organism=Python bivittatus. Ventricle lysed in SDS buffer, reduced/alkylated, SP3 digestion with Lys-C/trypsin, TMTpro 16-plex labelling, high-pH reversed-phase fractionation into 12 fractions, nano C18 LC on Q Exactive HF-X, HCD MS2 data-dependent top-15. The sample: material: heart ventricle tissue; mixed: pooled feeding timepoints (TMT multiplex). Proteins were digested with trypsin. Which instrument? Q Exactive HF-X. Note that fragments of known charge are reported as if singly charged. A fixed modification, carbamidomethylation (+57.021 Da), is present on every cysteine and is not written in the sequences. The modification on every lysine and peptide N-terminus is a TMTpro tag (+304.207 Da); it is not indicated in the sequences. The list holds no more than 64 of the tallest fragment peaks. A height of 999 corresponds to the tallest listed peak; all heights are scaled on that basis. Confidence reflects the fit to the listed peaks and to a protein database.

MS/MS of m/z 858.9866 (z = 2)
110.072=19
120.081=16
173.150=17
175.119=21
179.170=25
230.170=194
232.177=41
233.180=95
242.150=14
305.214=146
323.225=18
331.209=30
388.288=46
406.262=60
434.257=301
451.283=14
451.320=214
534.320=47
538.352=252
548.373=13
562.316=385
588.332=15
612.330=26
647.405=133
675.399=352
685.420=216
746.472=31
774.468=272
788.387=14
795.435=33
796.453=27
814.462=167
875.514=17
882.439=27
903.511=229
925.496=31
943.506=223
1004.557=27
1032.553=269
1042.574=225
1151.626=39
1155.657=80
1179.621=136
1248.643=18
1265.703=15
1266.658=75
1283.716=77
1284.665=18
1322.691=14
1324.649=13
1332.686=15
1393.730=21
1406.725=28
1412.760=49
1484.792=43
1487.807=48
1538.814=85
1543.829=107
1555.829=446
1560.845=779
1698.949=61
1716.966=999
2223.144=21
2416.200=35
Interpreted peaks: y1 = 451.32; y2 = 538.35; y3 = 685.42; y4 = 814.46; y5 = 943.51; y6 = 1042.57; y7 = 1155.66; y8 = 1283.72; b1 = 434.26; b2 = 562.32; b3 = 675.40; b4 = 774.47; b5 = 903.51; b6 = 1032.55; b7 = 1179.62; b8 = 1266.66; y4-H2O = 796.45; y5-H2O = 925.50; y8-H2O = 1265.70; b8-H2O = 1248.64; a1 = 406.26; a2 = 534.32; a3 = 647.41; a4 = 746.47; a5 = 875.51; a6 = 1004.56; a7 = 1151.63; parent = 1716.97; internal QI = 242.15; immonium F = 120.08; whole tag = 305.21
Matches:
1. EQIVEEFSK, probability 99%
Molecular formula: C65[13C]14H127N13[15N]4O24
Precursor mass error: -0.3 ppm
Matched intensity: 68%
Bond coverage: 8 of 8
Taxon: Python bivittatus